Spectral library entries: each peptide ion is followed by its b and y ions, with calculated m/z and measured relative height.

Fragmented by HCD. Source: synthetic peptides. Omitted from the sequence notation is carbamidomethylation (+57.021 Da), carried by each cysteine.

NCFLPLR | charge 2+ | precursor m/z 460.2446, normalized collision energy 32
175.119  210 [y1]
275.081  290 [b2]
288.203  20 [y2]
385.256  999 [y3]
403.223  30 [y6++]
422.149  120 [b3]
498.340  589 [y4]
645.408  939 [y5]
805.439  80 [y6]

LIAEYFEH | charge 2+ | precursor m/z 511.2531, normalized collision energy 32
156.077  789 [y1]
227.175  390 [b2]
285.119  390 [y2]
298.213  60 [b3]
432.188  310 [y3]
595.251  360 [y4]
724.294  190 [y5]
737.387  20 [b6]
795.331  999 [y6]
908.415  130 [y7]

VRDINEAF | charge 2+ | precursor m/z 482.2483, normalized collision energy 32
166.086  659 [y1]
237.123  100 [y2]
256.177  40 [b2]
299.669  50 [b5++]
364.190  60 [b6++]
371.204  60 [b3]
484.288  100 [b4]
598.331  370 [b5]
727.373  999 [b6]
798.410  370 [b7]

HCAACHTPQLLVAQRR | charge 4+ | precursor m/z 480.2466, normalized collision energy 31
175.119  80 [y1]
298.097  110 [b2]
360.893  70 [y9+++]
369.134  180 [b3]
419.658  140 [b7++]
428.280  50 [y7++]
440.171  60 [b4]
440.262  20 [y11+++]
492.309  60 [y8++]
530.316  20 [y4]
532.213  40 [b9++]
540.835  999 [y9++]
588.755  20 [b10++]
591.359  200 [y10++]
594.307  70 [y15+++]
600.202  170 [b5]
629.384  30 [y5]
659.889  70 [y11++]
737.261  20 [b6]
739.904  20 [y12++]
775.423  40 [y13++]
855.552  10 [y7]

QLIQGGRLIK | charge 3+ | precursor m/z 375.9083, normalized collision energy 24
147.113  282 [y1]
242.150  163 [b2]
260.197  54 [y2]
293.705  43 [y5++]
322.216  879 [y6++]
355.234  65 [b3]
373.281  22 [y3]
386.245  890 [y7++]
442.787  999 [y8++]
490.306  119 [b9++]
499.329  163 [y9++]
586.404  33 [y5]
643.425  358 [y6]
771.484  130 [y7]

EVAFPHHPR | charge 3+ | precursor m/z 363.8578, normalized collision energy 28
175.119  50 [y1]
205.119  20 [y3++]
229.118  10 [b2]
272.172  150 [y2]
273.648  380 [y4++]
322.175  999 [y5++]
395.709  120 [y6++]
409.231  370 [y3]
431.228  140 [y7++]
546.290  160 [y4]
643.342  310 [y5]